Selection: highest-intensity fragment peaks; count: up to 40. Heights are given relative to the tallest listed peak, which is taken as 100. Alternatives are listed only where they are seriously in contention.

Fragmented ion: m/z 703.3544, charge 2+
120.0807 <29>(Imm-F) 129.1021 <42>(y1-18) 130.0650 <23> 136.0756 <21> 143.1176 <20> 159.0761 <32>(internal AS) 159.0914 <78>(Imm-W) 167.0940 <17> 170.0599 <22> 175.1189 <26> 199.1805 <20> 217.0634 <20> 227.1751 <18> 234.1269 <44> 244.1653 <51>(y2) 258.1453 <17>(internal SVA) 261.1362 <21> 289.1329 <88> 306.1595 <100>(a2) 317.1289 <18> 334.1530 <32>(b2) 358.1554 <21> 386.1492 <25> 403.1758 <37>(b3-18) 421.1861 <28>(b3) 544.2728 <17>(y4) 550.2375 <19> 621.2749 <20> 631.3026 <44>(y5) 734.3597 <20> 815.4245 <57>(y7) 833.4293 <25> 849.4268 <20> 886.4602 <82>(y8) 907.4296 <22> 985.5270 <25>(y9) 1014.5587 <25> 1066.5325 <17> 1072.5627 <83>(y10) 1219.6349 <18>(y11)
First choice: WFSVALASNE(+57.02)PK (more likely than not)

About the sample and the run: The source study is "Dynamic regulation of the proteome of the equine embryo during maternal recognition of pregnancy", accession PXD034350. Sample: Equus caballus. Sample details: material: embryo (conceptus). Enzyme: trypsin. The mass spectrometer used was Q Exactive HF, with HCD as the fragmentation method.